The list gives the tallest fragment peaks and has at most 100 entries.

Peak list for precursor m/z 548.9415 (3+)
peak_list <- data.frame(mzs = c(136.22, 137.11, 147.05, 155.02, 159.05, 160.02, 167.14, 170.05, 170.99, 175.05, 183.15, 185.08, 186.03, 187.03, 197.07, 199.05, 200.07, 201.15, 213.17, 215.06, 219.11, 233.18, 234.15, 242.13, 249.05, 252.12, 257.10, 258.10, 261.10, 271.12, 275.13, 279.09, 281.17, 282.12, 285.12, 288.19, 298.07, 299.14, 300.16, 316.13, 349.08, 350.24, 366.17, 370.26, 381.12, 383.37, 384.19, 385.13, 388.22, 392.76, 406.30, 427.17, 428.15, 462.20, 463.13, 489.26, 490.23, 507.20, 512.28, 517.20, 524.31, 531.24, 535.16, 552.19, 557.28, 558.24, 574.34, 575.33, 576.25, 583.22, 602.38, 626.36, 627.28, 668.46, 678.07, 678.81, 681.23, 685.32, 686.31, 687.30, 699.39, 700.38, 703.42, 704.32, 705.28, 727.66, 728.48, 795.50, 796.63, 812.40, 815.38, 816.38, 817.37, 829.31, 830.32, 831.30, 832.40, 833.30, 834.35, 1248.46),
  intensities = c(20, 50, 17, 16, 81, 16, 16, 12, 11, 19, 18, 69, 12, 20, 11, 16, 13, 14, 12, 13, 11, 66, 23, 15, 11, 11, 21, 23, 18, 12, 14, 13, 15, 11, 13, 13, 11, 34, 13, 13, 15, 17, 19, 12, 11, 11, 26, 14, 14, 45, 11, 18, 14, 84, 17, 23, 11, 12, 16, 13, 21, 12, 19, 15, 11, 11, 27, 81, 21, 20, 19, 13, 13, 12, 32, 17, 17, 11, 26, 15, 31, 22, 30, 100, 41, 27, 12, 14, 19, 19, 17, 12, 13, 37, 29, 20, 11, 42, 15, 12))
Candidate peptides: {"FIK[+8.0142]DNWEELYNR[+10.0083]": "very high, 99%"}
Modified residues: a heavy SILAC label on K3 and a heavy SILAC label on R12
Molecular formula: C63[13C]12H107N13[15N]6O22
Calculated monoisotopic mass: 1643.8063 Da
Cleavages seen: 10 of 11
Source protein: Puromycin-sensitive aminopeptidase (NPEPPS, P55786)
Protein's organism: Homo sapiens
Measured neutral mass: 1643.803 Da
Residues the ladder does not order: F1-I2
Fragment annotation:
159.05	immonium W
185.08	y1
233.18	a2
261.10	b2
281.17	y2-H2O
299.14	y2
462.20	y3
463.13	y3 M+1
512.28	b4
557.28	y4-H2O
558.24	y4-NH3 or y8-H2O++
575.33	y4
576.25	y4 M+1
626.36	b5
686.31	y5-H2O
704.32	y5
705.28	y5 M+1
812.40	b6
833.30	y6
834.35	y6 M+1
1248.46	y9

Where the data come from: The sample under study is from Homo sapiens. Mass spectrometer: Orbitrap Fusion. Low-resolution MS/MS; allow 0.5 m/z on fragment masses.